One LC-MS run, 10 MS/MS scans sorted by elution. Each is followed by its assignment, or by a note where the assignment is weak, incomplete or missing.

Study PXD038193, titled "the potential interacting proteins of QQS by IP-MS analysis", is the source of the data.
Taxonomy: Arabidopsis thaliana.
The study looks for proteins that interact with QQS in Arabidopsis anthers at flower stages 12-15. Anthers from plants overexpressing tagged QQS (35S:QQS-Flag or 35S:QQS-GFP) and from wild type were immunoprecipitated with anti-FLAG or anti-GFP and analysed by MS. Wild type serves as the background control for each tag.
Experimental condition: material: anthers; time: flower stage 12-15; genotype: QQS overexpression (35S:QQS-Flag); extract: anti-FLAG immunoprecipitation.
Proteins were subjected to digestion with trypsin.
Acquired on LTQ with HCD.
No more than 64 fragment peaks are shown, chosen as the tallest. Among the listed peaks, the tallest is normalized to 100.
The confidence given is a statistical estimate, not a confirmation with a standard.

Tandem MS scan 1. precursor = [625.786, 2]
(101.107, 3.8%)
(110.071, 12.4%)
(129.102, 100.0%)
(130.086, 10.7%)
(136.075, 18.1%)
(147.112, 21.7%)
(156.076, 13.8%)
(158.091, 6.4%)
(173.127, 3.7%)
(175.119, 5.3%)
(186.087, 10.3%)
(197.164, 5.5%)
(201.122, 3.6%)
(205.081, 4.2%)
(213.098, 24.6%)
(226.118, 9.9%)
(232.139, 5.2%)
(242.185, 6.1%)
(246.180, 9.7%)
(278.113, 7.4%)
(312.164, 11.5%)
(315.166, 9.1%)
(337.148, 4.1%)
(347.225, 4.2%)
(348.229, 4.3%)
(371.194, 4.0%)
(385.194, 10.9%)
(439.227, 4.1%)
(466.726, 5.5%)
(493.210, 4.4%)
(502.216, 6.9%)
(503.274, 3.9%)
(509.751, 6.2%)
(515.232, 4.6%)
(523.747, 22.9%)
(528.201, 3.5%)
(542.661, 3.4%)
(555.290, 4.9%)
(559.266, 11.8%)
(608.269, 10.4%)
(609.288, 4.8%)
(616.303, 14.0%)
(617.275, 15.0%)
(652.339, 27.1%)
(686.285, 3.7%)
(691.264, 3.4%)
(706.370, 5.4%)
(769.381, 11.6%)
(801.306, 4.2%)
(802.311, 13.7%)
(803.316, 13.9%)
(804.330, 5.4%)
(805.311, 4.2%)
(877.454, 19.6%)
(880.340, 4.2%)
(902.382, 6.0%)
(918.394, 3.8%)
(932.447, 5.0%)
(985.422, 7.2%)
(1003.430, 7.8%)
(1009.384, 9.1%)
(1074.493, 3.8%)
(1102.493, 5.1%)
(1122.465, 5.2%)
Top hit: KLESSSHYNAD (confidence 99%)
PTMs: none
Matched intensity: 24%
Fragment assignments: {"y2": 205.08, "y8": 880.34, "y9": 1009.38, "y10": 1122.47, "b2": 242.19, "b7": 769.38, "b7²⁺": 385.19, "b8": 932.45, "b8²⁺": 466.73, "b9²⁺": 523.75, "b10²⁺": 559.27, "b9-NH3²⁺": 515.23, "a1": 101.11, "precursor-NH3²⁺": 617.28, "imm. H": 110.07, "imm. Y": 136.08}

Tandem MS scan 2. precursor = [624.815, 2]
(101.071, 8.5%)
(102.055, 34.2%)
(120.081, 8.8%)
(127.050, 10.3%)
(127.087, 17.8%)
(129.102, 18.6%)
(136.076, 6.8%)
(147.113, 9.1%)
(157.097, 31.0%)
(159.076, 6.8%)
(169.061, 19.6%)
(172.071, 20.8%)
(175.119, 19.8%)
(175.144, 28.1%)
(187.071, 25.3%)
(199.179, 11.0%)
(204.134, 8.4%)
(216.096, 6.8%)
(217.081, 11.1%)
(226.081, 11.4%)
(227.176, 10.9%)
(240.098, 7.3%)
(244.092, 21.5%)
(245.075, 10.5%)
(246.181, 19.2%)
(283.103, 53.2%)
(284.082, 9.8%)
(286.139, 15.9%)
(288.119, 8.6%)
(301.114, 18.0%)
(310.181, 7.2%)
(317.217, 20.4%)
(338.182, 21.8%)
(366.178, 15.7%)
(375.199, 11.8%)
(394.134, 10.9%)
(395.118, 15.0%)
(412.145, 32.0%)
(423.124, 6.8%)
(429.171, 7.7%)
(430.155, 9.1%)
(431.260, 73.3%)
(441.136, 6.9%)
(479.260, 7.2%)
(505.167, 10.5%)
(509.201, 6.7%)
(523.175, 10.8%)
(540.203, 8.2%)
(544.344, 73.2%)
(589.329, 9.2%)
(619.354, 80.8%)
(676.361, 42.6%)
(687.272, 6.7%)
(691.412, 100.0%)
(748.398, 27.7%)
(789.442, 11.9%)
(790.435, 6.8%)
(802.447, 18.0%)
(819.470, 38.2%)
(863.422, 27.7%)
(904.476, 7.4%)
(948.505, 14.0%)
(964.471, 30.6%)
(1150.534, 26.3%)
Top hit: GNGNDISTLAER as its M+2 isotope (confidence 85%)
PTMs: none
Matched intensity: 13%
Fragment assignments: {"y1": 175.12, "y3": 375.20, "y5": 589.33, "y6": 676.36, "y7": 789.44, "y8": 904.48, "b2": 172.07, "b5-NH3": 441.14, "imm. E": 102.06}

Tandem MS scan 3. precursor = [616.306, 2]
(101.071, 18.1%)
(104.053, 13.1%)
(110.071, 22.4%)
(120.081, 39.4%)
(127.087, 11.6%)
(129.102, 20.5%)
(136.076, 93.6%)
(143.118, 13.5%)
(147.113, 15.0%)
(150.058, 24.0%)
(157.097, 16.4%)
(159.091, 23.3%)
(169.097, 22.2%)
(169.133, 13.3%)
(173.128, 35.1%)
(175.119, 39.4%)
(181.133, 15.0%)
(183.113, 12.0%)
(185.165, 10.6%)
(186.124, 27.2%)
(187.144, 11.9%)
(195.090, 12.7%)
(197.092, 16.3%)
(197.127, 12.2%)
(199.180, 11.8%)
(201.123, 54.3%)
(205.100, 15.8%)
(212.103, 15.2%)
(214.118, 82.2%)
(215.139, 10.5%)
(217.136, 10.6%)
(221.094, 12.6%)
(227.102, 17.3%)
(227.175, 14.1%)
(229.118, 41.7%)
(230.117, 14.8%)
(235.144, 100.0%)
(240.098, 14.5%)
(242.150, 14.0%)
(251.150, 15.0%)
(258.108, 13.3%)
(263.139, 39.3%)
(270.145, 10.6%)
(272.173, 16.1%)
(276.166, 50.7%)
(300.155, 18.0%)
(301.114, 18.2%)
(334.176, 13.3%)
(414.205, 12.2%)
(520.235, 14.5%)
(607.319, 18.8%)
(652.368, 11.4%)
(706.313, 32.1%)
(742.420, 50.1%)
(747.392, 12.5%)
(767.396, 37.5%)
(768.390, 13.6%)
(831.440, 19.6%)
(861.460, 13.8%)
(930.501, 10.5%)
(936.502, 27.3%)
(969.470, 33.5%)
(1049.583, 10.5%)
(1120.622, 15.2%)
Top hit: YVAMN[+0.9840]GITSFK (confidence 70%)
Fragment assignments: {"y1": 147.11, "y6": 652.37, "y7": 767.40, "y9": 969.47, "b2": 263.14, "b3": 334.18, "y1-H2O": 129.10, "a2": 235.14, "imm. M": 104.05, "imm. F": 120.08, "imm. Y": 136.08}

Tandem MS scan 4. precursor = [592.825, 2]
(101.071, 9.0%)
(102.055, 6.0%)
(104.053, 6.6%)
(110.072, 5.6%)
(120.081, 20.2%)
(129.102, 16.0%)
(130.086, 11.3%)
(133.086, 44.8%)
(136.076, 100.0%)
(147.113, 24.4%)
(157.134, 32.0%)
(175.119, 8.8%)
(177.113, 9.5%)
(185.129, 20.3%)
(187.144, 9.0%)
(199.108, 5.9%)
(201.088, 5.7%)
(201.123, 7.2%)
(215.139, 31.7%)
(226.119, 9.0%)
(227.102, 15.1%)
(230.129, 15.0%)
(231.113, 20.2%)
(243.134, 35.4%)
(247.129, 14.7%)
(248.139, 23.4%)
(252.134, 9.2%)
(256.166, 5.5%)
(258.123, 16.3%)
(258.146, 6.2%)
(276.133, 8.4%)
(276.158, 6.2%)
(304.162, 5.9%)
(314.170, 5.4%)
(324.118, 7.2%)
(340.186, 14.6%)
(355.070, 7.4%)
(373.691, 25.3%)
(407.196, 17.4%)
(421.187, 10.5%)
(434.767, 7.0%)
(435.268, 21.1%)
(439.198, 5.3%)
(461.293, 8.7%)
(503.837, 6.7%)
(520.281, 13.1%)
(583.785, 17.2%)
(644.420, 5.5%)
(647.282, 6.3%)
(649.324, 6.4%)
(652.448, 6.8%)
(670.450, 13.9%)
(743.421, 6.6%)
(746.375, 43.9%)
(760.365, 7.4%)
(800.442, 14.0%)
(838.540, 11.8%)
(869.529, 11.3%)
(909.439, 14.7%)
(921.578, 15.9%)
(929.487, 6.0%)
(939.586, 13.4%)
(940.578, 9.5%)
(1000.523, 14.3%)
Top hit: AIAEGPLWTAR (confidence 85%)
PTMs: none
Matched intensity: 12%
Fragment assignments: {"y1": 175.12, "y6": 743.42, "y7": 800.44, "y8": 929.49, "y9": 1000.52, "b2": 185.13, "b3": 256.17, "a2": 157.13, "imm. E": 102.06}

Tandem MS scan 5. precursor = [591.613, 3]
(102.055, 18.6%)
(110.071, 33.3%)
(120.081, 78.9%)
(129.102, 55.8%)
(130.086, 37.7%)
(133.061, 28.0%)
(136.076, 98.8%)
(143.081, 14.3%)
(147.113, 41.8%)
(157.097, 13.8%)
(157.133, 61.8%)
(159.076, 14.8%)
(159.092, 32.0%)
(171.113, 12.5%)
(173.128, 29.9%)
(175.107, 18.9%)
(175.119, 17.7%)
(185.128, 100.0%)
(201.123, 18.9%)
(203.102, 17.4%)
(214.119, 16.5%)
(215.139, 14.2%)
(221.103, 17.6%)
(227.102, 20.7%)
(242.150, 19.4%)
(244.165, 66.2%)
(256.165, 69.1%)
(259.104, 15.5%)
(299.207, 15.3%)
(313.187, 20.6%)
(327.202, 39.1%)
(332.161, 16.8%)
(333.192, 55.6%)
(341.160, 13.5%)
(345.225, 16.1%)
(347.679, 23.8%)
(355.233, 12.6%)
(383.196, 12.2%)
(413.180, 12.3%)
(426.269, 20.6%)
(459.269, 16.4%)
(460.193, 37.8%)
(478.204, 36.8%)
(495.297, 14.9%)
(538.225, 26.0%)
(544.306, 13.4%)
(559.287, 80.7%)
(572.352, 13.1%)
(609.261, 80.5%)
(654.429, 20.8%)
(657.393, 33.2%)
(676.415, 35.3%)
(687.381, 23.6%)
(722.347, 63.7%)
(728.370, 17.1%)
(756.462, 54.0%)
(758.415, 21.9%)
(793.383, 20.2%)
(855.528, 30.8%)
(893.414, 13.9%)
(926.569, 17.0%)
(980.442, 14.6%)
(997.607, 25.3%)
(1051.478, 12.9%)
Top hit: DLH[+57.0215]DAIASGNYPEWK (confidence 50%) or DLHD[+57.0215]AIASGNYPEWK (confidence 15%) or D[+57.0215]LHDAIASGNYPEWK (confidence 10%)
The peaks do not settle the modification site.
Fragment assignments for the leading candidate: {"y1": 147.11, "y2": 333.19, "y4": 559.29, "y7": 893.41, "y8": 980.44, "b4": 538.23, "b5": 609.26, "b6": 722.35, "b7": 793.38, "b10": 1051.48, "y1-H2O": 129.10, "y1-NH3": 130.09, "a2": 201.12, "int AIA": 256.17, "int SGN": 259.10, "int PEW": 413.18, "imm. E": 102.06, "imm. H": 110.07, "imm. Y": 136.08, "imm. W": 159.09}

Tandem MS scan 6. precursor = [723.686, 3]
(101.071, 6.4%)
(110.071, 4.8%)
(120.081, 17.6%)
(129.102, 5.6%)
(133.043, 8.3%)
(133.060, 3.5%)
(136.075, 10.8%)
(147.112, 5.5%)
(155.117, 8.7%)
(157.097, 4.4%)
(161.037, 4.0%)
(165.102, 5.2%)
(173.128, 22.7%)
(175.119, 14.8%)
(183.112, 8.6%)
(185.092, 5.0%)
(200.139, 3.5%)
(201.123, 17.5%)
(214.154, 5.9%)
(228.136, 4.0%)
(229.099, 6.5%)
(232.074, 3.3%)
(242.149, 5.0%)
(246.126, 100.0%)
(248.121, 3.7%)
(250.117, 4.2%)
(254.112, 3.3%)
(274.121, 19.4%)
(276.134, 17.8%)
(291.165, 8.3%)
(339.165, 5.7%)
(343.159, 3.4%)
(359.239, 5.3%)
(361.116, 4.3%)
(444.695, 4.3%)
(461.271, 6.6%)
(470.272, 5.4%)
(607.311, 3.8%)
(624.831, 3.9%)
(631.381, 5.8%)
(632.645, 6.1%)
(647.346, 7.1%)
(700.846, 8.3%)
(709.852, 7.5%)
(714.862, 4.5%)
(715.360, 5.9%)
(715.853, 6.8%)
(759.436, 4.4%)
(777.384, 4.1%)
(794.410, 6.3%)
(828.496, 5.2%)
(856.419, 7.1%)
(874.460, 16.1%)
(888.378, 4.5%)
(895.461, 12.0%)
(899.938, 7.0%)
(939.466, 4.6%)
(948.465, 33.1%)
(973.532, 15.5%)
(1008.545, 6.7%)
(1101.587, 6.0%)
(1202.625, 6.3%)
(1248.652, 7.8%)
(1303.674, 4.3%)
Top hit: C[+57.0215]LPSSASYTGHLTFGSAGISR (confidence 99%)
PTMs: carbamidomethylation on C1
Matched intensity: 59%
Fragment assignments: {"y1": 175.12, "y7": 647.35, "y8": 794.41, "y9": 895.46, "y10": 1008.55, "y12": 1202.63, "y13": 1303.67, "y15²⁺": 777.38, "y17²⁺": 856.42, "y18²⁺": 899.94, "y19²⁺": 948.47, "y19³⁺": 632.65, "b2": 274.12, "y19-H2O²⁺": 939.47, "a1": 133.04, "a2": 246.13, "int PS-CO": 157.10, "int IS-CO": 173.13, "int IS-H2O": 183.11, "int PS": 185.09, "int IS": 201.12, "int AGI": 242.15, "int PSSA": 343.16, "imm. H": 110.07, "imm. F": 120.08, "imm. Y": 136.08}

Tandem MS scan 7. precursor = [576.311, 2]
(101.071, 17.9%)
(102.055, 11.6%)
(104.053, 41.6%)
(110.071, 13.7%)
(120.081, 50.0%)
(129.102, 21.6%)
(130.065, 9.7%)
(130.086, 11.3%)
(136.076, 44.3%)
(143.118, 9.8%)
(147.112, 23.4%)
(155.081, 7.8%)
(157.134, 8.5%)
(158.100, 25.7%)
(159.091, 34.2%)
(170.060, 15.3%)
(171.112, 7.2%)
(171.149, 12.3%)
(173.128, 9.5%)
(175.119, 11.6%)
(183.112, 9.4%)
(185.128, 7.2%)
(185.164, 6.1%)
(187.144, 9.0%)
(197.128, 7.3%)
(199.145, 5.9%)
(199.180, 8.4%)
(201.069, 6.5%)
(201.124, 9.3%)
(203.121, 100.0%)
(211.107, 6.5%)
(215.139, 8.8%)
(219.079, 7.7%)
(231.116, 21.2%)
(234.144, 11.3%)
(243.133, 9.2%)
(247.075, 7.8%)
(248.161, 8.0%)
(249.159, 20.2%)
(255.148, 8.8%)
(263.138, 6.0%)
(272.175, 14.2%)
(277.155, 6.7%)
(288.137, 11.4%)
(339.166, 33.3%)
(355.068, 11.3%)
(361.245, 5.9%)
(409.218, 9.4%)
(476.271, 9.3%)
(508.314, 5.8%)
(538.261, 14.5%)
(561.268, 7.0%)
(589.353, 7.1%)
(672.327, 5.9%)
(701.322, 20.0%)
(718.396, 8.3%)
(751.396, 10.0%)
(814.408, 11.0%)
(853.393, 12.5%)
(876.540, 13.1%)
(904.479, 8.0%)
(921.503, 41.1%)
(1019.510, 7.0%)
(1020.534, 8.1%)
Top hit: MVGLDQFITK (confidence 99%)
PTMs: none
Matched intensity: 40%
Fragment assignments: {"y1": 147.11, "y2": 248.16, "y3": 361.25, "y4": 508.31, "y6": 751.40, "y8": 921.50, "b2": 231.12, "b3": 288.14, "y1-H2O": 129.10, "y1-NH3": 130.09, "y8-NH3": 904.48, "a2": 203.12, "imm. Q": 101.07, "imm. M": 104.05, "imm. F": 120.08}

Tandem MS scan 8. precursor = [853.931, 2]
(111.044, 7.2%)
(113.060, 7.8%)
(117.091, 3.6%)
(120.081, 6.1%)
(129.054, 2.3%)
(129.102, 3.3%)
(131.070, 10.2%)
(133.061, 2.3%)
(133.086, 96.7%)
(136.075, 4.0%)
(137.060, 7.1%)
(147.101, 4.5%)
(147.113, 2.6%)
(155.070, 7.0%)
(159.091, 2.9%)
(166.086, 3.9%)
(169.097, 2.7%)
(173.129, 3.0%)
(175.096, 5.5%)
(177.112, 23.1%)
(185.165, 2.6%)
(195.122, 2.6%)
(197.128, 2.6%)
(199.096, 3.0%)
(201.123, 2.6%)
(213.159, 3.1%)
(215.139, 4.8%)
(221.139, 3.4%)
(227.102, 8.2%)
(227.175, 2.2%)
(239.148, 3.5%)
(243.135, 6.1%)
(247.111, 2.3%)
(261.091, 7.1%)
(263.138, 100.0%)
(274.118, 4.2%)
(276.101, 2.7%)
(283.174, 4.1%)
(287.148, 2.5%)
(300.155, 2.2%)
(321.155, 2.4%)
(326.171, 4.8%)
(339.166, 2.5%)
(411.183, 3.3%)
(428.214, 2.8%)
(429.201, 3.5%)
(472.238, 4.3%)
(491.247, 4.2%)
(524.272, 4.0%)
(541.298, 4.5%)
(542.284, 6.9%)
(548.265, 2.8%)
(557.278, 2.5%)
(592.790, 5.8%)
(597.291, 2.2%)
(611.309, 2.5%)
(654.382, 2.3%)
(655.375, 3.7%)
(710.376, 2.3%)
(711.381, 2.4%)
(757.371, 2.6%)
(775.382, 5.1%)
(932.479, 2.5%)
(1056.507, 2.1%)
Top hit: VM[+15.9949]QTWLPASTALLEM (confidence 35%)
Fragment assignments: {"y9": 932.48, "b2": 247.11, "b6": 775.38, "y2-H2O": 261.09, "b6-CH4SO": 711.38, "b6-H2O": 757.37, "imm. W": 159.09}

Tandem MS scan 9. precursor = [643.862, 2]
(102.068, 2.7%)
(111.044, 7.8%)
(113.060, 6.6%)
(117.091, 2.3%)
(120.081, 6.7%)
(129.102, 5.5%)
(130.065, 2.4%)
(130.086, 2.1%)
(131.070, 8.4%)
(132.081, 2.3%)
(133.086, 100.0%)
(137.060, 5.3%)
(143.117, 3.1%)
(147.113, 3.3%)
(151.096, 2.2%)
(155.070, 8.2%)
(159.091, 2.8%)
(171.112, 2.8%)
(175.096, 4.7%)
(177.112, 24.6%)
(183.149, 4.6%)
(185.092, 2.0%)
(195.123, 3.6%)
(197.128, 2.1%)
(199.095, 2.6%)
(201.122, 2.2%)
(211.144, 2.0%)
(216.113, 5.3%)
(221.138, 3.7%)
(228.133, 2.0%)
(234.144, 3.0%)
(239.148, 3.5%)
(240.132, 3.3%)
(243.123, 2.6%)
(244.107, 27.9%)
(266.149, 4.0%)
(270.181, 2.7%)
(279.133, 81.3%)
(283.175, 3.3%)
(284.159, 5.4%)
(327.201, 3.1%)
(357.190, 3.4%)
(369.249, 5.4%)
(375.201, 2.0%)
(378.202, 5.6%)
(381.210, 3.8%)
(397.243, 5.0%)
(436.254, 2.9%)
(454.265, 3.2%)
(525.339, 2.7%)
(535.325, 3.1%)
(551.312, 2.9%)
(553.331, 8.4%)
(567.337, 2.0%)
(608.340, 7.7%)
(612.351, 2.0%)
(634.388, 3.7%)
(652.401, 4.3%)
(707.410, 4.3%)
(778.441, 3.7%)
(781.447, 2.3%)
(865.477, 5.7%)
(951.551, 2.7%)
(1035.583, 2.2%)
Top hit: no peptide assigned

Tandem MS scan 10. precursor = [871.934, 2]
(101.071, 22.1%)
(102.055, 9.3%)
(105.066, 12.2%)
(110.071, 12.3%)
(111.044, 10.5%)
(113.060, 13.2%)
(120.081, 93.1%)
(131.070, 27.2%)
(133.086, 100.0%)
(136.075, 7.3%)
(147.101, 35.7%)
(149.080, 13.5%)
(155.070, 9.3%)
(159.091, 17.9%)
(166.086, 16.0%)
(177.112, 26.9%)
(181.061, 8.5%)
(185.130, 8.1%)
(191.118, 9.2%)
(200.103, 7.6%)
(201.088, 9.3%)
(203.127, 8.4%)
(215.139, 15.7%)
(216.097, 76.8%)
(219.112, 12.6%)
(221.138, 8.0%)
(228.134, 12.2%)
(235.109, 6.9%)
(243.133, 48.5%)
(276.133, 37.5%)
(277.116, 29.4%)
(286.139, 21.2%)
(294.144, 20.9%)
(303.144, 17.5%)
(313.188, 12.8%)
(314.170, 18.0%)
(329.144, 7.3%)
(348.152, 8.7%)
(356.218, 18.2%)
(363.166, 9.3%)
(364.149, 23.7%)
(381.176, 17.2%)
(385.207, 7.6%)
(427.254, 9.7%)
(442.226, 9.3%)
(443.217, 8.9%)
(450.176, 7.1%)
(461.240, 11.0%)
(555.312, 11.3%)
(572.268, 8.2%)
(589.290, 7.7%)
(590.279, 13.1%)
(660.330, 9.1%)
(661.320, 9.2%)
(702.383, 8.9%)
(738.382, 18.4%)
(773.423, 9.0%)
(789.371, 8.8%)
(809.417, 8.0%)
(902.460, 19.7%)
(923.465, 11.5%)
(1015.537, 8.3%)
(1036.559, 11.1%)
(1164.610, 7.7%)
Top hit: LELAQFAELEAFSQF (confidence 99%)
PTMs: none
Matched intensity: 43%
Fragment assignments: {"y1": 166.09, "y2": 294.14, "y3": 381.18, "b2": 243.13, "b3": 356.22, "b4": 427.25, "b5": 555.31, "b6": 702.38, "b7": 773.42, "b8": 902.46, "b9": 1015.54, "y2-H2O": 276.13, "y2-NH3": 277.12, "y3-H2O": 363.17, "y3-NH3": 364.15, "a2": 215.14, "int LAQ": 313.19, "int ELA": 314.17, "int FAE": 348.15, "int ELAQ": 442.23, "int FAEL": 461.24, "imm. Q": 101.07, "imm. E": 102.06, "imm. F": 120.08}